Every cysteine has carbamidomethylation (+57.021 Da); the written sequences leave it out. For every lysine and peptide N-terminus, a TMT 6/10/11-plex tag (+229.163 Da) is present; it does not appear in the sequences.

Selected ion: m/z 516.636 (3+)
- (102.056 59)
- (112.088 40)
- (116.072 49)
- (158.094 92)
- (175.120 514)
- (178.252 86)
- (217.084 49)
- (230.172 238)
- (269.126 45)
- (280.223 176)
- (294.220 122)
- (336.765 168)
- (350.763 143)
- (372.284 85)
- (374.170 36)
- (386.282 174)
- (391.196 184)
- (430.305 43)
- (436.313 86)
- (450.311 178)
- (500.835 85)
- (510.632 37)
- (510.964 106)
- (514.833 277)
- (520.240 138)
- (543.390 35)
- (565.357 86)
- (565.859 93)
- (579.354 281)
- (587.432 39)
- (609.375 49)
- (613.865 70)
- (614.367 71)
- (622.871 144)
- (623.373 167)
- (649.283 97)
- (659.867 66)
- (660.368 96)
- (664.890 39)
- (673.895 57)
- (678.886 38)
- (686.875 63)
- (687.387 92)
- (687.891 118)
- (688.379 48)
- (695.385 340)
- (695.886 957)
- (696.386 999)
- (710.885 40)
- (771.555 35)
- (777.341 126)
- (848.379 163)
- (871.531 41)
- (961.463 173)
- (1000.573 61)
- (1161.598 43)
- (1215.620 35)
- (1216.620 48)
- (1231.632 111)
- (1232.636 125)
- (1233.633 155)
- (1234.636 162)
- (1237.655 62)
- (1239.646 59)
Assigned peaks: 102.056 immonium E | 112.088 immonium R-NH3 | 158.094 y1-NH3 | 175.120 y1 | 230.172 cleaved tag | 294.220 b1²⁺ | 350.763 b2²⁺ | 374.170 y3-NH3 | 386.282 b3²⁺ | 391.196 y3 | 450.311 b4²⁺ | 510.632 p-H2O³⁺ | 510.964 p-NH3³⁺ | 514.833 b5²⁺ | 520.240 y4 | 579.354 b6²⁺ | 587.432 b1 | 613.865 b7-H2O²⁺ | 614.367 b7-H2O²⁺+i | 622.871 b7²⁺ | 623.373 b7²⁺+i | 649.283 y5 | 678.886 b8-NH3²⁺ | 687.387 b8²⁺ | 687.891 b8²⁺+i | 771.555 b3 | 777.341 y6 | 848.379 y7 | 961.463 y8
Shortlist:
#1 KLAQEESER	99%
Formula: C60[13C]8H116N16[15N]2O22
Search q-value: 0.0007
Protein match: ATPase AAA-2 domain protein (Dhaf_0389, B8G1T3)
Neutral mass: 1546.886 Da
Stretches of unproven order: none

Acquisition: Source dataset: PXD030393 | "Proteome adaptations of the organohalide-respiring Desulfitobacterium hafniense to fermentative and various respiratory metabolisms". organism=Desulfitobacterium hafniense DCB-2. Sample conditions: strain: DCB-2; material: cells; extract: OFF-Gel peptide fraction; fraction: 03. Proteins were cut into peptides with trypsin. Fragmentation was carried out by HCD, with Orbitrap Fusion Lumos as the instrument.